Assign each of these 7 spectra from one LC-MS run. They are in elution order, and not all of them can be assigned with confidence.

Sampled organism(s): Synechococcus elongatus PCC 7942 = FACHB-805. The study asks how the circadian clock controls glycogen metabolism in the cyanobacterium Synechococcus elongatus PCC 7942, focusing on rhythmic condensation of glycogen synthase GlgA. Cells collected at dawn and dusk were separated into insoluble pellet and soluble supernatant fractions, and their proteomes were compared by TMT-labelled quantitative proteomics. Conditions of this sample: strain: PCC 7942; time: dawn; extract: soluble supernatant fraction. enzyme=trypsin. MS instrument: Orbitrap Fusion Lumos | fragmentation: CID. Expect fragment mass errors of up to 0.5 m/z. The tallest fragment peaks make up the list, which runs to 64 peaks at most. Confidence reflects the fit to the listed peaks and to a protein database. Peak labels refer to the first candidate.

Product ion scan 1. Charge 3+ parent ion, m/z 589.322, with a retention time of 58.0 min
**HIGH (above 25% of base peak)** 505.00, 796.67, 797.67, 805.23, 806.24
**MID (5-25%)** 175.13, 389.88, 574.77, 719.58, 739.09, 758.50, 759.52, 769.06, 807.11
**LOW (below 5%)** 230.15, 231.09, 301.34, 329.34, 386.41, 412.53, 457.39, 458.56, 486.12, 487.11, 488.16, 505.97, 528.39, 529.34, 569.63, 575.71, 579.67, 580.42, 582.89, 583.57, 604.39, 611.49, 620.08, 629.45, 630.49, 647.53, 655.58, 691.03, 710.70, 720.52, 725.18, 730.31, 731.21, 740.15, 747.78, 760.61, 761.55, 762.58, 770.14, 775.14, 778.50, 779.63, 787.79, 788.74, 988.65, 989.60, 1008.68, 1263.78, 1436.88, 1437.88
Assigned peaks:
796.67 b11^2+
505.00 y6^2+
719.58 y11^2+
389.88 y4^2+
758.50 b6
175.13 y1
739.09 b10^2+
583.57 precursor-H2O^3+
528.39 b4
988.65 b8
329.34 b1
301.34 a1
457.39 b3
620.08 y8^2+
989.60 b8 isotope
569.63 y7^2+
529.34 b4 isotope
ID: [TMT6plex]-VGAATETEMK[TMT6plex]DR, 99%
Elemental formula: C68[13C]8H130N18[15N]2O25S | Theoretical neutral mass: 1764.9446 Da | Backbone bonds with an ion: 8 of 11 | Precursor neutral mass: 1764.944 Da | Stretches of unproven order: G2-A3, T7-E8, M9-K10

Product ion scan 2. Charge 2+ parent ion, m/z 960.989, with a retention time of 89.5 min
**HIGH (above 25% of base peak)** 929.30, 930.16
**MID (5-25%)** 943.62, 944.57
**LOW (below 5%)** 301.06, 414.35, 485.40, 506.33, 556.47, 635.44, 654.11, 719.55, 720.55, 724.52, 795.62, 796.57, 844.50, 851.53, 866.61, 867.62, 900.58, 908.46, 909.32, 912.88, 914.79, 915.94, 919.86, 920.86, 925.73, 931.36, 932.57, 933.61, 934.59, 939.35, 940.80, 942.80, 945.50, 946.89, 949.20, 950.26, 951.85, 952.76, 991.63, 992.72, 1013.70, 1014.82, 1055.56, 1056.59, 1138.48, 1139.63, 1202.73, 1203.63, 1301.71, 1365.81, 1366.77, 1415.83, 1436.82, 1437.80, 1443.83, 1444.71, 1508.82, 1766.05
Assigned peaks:
719.55 b5
556.47 b4
866.61 b6
414.35 b2
1013.70 b7
485.40 b3
1202.73 y10
1055.56 y9
908.46 y8
1365.81 y11
635.44 y5
1415.83 b11
1014.82 b7 isotope
1366.77 y11 isotope
506.33 y4
1203.63 y10 isotope
1056.59 y9 isotope
720.55 b5 isotope
ID: [TMT6plex]-ALAAYFFGSEEAM[Oxidation]IR, 90%
Elemental formula: C85[13C]4H134N19[15N]O25S | Theoretical neutral mass: 1919.9654 Da | Backbone bonds with an ion: 8 of 14 | Precursor neutral mass: 1919.963 Da | Stretches of unproven order: A1-L2, G8-E10, A12-R15

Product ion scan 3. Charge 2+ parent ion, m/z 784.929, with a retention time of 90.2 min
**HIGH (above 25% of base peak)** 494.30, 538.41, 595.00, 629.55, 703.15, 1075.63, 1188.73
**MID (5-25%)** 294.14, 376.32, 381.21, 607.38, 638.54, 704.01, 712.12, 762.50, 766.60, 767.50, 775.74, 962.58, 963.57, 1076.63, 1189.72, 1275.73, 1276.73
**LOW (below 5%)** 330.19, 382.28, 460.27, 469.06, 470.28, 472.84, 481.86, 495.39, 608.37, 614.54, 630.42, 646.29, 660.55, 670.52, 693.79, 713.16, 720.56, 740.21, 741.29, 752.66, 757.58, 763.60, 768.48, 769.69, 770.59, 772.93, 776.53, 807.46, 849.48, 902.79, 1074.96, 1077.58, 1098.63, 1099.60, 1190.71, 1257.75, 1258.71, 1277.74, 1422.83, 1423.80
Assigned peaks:
1188.73 b8
1075.63 b7
494.30 y4
1189.72 b8 isotope
1076.63 b7 isotope
962.58 b6
1275.73 b9
607.38 y5
381.21 y3
294.14 y2
1276.73 b9 isotope
963.57 b6 isotope
762.50 b4
495.39 y4 isotope
1422.83 b10
608.37 y5 isotope
1257.75 b9-H2O
1423.80 b10 isotope
763.60 b4 isotope
807.46 y7
849.48 b5
382.28 y3 isotope
720.56 y6
ID: [TMT6plex]-FQEQSLILSFQ, 99%
Elemental formula: C70[13C]4H114N15[15N]O21 | Theoretical neutral mass: 1567.8449 Da | Backbone bonds with an ion: 7 of 10 | From protein: Probable anion transporting ATPase (Synpcc7942_2085, Q31LF4) | Precursor neutral mass: 1567.843 Da | Stretches of unproven order: F1-Q4

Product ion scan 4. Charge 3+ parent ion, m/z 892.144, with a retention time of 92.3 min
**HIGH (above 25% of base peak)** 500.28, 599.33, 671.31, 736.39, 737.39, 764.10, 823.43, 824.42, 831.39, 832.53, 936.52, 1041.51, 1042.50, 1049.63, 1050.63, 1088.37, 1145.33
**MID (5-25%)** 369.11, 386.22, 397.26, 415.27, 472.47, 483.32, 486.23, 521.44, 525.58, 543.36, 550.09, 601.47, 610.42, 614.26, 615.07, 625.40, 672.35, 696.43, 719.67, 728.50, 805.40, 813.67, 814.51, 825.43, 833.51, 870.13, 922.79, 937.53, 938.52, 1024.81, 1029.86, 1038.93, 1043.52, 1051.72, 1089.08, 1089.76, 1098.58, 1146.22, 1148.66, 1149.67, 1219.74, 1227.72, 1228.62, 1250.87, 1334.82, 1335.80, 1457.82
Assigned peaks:
823.43 y7
831.39 b5
936.52 y8
1041.51 b7
1049.63 y9
671.31 b4
736.39 y6
1088.37 b18^2+
832.53 b5 isotope
1145.33 b19^2+
824.42 y7 isotope
599.33 y5
500.28 y4
1050.63 y9 isotope
1042.50 b7 isotope
764.10 b12^2+
737.39 y6 isotope
813.67 b13^2+
937.53 y8 isotope
1227.72 b9
728.50 b11^2+
1334.82 y12
1148.66 y10
672.35 b4 isotope
386.22 y3
1228.62 b9 isotope
1219.74 y11
1335.80 y12 isotope
922.79 y17^2+
1149.67 y10 isotope
610.42 y11^2+
870.13 b14^2+
1250.87 b21^2+
1098.58 b8
543.36 b3
805.40 y7-H2O
601.47 y11-H2O^2+
ID: [TMT6plex]-LEAQC[Carbamidomethyl]PIGELDAVLLSHVNPNR, 99%
Elemental formula: C113[13C]4H193N32[15N]O36S | Theoretical neutral mass: 2673.4111 Da | Backbone bonds with an ion: 17 of 21 | From protein: Flavoprotein (Synpcc7942_1810, Q31M79) | Precursor neutral mass: 2673.410 Da | Stretches of unproven order: L1-A3, P6-I7, P20-N21

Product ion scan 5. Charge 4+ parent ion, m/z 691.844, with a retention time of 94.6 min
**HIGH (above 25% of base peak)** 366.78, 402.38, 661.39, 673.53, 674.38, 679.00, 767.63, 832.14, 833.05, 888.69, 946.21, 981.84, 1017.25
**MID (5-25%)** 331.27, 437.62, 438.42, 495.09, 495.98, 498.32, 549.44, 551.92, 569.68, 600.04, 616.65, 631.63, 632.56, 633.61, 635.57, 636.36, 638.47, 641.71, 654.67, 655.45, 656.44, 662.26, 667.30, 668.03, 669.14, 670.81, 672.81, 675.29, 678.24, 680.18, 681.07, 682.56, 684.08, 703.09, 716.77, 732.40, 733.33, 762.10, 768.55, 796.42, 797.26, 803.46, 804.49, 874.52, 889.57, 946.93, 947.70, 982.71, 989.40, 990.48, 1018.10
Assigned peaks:
832.14 y15^2+
946.21 y17^2+
767.63 y14^2+
1017.25 y19^2+
981.84 y18^2+
661.39 b4
888.69 y16^2+ or b15-H2O^2+
989.40 b8 or b17^2+
732.40 b5
703.09 y13^2+
498.32 b3
662.26 b4 isotope
667.30 y12^2+
803.46 b6
733.33 b5 isotope
716.77 b12^2+
874.52 b7
804.49 b6 isotope
331.27 b4^2+
ID: [TMT6plex]-GPNYAAADIEEAAYQLASM[Oxidation]GLHAR, 99%
Elemental formula: C117[13C]4H187N32[15N]O39S | Theoretical neutral mass: 2763.3489 Da | Backbone bonds with an ion: 9 of 23 | From protein: Phospho-2-dehydro-3-deoxyheptonate aldolase (SEB0024, Q935X2) | Precursor neutral mass: 2763.347 Da | Stretches of unproven order: G1-N3, D8-I9, A13-R24

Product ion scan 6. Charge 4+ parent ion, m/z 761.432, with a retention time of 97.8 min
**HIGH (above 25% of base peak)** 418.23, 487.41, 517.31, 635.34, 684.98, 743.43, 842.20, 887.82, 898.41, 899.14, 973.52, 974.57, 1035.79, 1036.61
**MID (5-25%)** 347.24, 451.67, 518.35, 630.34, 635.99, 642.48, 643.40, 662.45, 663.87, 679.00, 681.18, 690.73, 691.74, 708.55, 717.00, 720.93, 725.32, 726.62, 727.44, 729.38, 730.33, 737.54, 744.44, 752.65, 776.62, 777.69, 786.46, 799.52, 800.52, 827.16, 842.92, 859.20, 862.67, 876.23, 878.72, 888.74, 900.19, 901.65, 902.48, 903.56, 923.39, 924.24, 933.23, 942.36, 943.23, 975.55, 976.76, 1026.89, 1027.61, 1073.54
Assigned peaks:
1035.79 y22^2+
973.52 b7
974.57 b7 isotope
487.41 b7^2+
887.82 y19^2+
635.34 b10^2+
898.41 b16^2+
517.31 y5
842.20 b15^2+
418.23 y4
347.24 y3
729.38 y7
727.44 a5
902.48 b6
630.34 y6
642.48 b4
903.56 b6 isotope
859.20 y18^2+
730.33 y7 isotope
1073.54 y11
643.40 b4 isotope
933.23 b17-H2O^2+
518.35 y5 isotope
ID: [TMT6plex]-LELGLFAPQAGGSVLISSGDTAVLVAATR, 99%
Elemental formula: C133[13C]4H229N34[15N]O42 | Theoretical neutral mass: 3041.6964 Da | Backbone bonds with an ion: 13 of 28 | Precursor neutral mass: 3041.699 Da | Stretches of unproven order: L1-G4, L5-F6, P8-A10, G12-L15, G19-A22, A27-R29

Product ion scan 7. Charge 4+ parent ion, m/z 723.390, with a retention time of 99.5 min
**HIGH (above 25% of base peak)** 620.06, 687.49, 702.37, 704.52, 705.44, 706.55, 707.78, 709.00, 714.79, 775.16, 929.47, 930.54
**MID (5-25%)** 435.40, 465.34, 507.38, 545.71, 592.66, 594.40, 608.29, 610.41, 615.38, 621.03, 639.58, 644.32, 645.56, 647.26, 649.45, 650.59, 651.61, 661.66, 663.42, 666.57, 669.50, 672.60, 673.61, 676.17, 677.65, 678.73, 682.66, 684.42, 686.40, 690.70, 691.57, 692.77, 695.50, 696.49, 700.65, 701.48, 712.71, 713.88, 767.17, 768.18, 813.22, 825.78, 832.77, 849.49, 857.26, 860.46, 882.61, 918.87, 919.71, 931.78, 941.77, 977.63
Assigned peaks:
775.16 y13^2+
918.87 y15^2+
649.45 y5
941.77 b15^2+ or b7
435.40 y3
ID: [TMT6plex]-LGTLLTIIC[Carbamidomethyl]QPDQQAAC[Carbamidomethyl]ETILFR, 60%
Precursor neutral mass: 2889.531 Da